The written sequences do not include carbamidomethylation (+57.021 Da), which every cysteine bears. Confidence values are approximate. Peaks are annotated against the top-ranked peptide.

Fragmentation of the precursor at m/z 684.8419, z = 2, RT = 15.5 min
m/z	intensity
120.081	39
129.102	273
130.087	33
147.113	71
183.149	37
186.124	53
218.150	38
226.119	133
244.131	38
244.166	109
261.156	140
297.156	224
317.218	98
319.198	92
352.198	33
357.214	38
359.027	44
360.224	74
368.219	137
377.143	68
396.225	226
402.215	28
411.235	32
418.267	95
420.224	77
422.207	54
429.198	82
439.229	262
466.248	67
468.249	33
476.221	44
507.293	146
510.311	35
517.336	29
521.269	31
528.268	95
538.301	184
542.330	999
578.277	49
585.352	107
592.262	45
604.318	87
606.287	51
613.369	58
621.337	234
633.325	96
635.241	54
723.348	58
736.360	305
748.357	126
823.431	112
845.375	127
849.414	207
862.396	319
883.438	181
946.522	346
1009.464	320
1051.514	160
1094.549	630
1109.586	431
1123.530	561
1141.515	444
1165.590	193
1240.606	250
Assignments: 147.113: y1 +K, 360.224: y3 +NV, 1141.515: y10, 1240.606: y11 +V, 1009.464: b9, 1123.530: b10 +N, 129.102: y1-H2O, 130.087: y1-NH3, 736.360: y7-H2O
Proposed peptide: KVSYHGSSYNVK
Assignment confidence: probable, 90%
Chemical formula: C61H93N17O19
Precursor mass error: -10.3 ppm
Explained intensity: 24%
Bonds covered: 5 of 11
Observed mass: 1367.669 Da

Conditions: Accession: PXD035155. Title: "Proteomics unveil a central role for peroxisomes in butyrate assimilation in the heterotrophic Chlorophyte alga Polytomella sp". The sample is from Polytomella sp. SAG 198.80. Experimental condition: strain: SAG 198.80; material: cells; medium: HBP medium with butyrate (1 gC/L); time: exponential growth phase. Digested with trypsin. Tandem mass spectra were obtained on Q Exactive HF.